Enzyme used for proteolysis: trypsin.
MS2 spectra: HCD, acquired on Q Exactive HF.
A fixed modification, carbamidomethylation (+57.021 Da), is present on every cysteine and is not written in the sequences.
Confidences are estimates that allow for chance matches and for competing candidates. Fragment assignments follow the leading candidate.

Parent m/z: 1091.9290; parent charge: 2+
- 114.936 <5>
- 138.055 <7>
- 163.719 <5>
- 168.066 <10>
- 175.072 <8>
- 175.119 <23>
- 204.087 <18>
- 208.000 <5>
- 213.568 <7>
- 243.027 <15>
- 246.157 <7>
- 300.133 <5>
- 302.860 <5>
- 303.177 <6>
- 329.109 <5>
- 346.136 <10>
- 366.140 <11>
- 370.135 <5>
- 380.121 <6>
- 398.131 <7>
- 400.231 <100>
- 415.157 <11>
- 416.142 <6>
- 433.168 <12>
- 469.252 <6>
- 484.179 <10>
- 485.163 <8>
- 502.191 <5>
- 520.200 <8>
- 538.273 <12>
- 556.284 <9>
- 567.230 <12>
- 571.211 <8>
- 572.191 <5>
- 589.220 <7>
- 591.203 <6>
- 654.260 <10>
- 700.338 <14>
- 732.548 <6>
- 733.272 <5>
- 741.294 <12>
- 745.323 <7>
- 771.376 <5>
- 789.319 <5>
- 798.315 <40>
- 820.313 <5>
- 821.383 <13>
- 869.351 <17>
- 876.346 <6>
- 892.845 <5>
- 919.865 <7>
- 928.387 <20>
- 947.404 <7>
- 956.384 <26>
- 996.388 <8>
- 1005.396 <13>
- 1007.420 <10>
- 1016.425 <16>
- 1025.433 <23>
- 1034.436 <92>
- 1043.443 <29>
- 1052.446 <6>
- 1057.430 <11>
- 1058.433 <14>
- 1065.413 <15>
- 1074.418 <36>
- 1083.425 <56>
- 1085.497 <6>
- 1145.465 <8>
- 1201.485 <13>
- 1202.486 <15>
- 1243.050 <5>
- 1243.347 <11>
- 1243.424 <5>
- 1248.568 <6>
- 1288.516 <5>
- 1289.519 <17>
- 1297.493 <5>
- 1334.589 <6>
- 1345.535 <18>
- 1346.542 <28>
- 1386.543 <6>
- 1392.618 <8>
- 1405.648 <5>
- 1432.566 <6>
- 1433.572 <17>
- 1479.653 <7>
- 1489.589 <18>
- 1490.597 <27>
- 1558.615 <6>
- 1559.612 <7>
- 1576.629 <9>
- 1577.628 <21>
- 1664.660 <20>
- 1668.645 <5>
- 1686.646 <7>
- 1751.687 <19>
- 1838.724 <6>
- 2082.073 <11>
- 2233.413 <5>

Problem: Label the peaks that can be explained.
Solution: 175.119 (y1), 246.157 (y2), 303.177 (y3), 400.231 (y4), 567.230 (y5), 654.260 (y6), 741.294 (y7), 798.315 (y8), 869.351 (y9), 956.384 (y10), 1057.430 (y11), 1201.485 (y13), 1288.516 (y14), 1345.535 (y15), 1432.566 (y16), 1489.589 (y17), 1576.629 (y18), 175.072 (b2), 346.136 (b4), 433.168 (b5), 520.200 (b6), 469.252 (y5-H3PO4), 556.284 (y6-H3PO4), 700.338 (y8-H3PO4), 771.376 (y9-H3PO4), 1334.589 (y16-H3PO4), 1558.615 (y18-H2O), 996.388 (y23-NH3++), 329.109 (b4-NH3), 415.157 (b5-H2O), 416.142 (b5-NH3), 502.191 (b6-H2O), 589.220 (b7-H2O), 733.272 (b9-H2O), 820.313 (b10-H2O), 1058.433 (y11 isotope), 1202.486 (y13 isotope), 1346.542 (y15 isotope), 1490.597 (y17 isotope), 1559.612 (y18-H2O isotope)

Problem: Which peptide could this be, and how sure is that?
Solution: {"SSGNSSSSGSGSGSTSAGSSS(ph)PGAR": "99%"}

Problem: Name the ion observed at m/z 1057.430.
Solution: You are looking at y11 at m/z 1057.430, which corresponds to the last 11 residues (TSAGSSSPGAR), charge 1+.

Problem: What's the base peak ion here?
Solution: m/z 400.231 represents y4, namely the last 4 residues (PGAR), charge 1+.

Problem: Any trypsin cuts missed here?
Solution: Zero missed sites.

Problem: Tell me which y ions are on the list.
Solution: y1, y2, y3, y4, y5, y6, y7, y8, y9, y10, y11, y13, y14, y15, y16, y17 and y18.